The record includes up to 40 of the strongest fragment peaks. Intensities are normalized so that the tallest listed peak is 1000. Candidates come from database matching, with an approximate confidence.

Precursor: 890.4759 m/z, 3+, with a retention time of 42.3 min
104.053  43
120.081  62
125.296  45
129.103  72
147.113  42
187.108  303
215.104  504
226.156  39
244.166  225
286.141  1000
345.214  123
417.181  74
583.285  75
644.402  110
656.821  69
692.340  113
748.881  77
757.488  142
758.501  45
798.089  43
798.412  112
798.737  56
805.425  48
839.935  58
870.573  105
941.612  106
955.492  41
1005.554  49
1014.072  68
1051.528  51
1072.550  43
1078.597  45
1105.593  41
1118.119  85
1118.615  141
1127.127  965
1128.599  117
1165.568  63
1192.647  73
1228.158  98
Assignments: 147.11 y1, 244.17 y2, 345.21 y3, 644.40 y6, 757.49 y7, 870.57 y8, 941.61 y9, 1014.07 y19^2, 1078.60 y20^2, 1127.13 y21^2, 1192.65 y22^2, 1228.16 y23^2, 215.10 b2, 286.14 b3, 417.18 b4, 129.10 y1-18, 226.16 y2-18, 1005.55 y19-17^2, 1118.12 y21-18^2, 1118.62 y21-17^2, 187.11 a2, 104.05 imm. M, 120.08 imm. F
Proposed sequence: DVAMPEGVRPATNENFAILSVLTPK
Match confidence: 99%
Molecular formula: C118H193N31O37S | Intensity explained: 80% | Cleavages seen: 12 of 24 | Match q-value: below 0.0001 | Protein match: Large ribosomal subunit protein bL25 (rplY, Q72BR0) | Position in protein: 164-188 | Organism: Nitratidesulfovibrio vulgaris | Order not fixed by the main ion series: D1-V2, G7-F16, S20-L22

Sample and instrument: Species in the dataset: Nitratidesulfovibrio vulgaris str. Hildenborough and Methanococcus maripaludis S2. Recorded for this sample: material: whole cells; medium: CCMA medium, anaerobic, 37 °C; time: stationary phase. Protein digestion was performed with trypsin. Which instrument and fragmentation? Orbitrap Exploris 480 and HCD.